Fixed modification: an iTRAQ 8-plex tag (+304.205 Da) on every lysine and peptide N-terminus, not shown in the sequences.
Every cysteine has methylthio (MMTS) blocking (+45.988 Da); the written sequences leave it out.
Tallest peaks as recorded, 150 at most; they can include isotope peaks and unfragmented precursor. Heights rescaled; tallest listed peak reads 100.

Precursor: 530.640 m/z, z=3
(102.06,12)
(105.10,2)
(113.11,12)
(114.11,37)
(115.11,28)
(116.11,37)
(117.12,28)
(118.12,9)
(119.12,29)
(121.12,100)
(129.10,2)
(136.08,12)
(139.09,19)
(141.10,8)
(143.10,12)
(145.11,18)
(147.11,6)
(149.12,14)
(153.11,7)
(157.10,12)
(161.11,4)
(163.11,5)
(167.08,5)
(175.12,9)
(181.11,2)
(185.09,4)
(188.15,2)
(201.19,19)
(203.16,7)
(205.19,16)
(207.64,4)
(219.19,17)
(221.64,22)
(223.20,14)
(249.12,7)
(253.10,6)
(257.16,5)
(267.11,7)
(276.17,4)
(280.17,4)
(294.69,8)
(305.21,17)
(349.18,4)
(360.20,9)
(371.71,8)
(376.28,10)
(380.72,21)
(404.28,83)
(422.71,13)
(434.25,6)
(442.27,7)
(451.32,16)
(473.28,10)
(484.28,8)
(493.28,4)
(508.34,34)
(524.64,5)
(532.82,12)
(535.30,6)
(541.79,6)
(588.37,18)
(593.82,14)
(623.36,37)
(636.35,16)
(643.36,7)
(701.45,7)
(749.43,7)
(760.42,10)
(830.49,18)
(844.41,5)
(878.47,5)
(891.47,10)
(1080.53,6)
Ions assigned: 451.32 = y(1) | 508.34 = y(2) | 623.36 = y(3) | 760.42 = y(4) | 380.72 = y(4) 2+ | 593.82 = y(8) 2+ | 404.28 = b(1) | 588.37 = b(3) | 701.45 = b(4) | 830.49 = b(5) | 484.28 = b(6) 2+ | 541.79 = b(7) 2+ | 376.28 = a(1) | 524.64 = prec-H2O 3+ | 305.21 = cleaved tag | 113.11 = tag reporter | 114.11 = tag reporter | 115.11 = tag reporter | 116.11 = tag reporter | 117.12 = tag reporter | 118.12 = tag reporter | 119.12 = tag reporter
Proposed peptide: VPSLEHN(deam)GK
ID confidence: 99%
Mods: deamidation on N7; Formula: C56[13C]14H116N18[15N]2O21; Calculated monoisotopic mass: 1588.9034 Da; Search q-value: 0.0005

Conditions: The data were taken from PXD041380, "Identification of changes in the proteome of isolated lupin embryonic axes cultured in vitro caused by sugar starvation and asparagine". The study covers Lupinus albus and Lupinus mutabilis. The sample: material: embryonic axes; time: 96 h in vitro culture; medium: Heller medium. Proteins were subjected to digestion with trypsin. MS used: Q Exactive.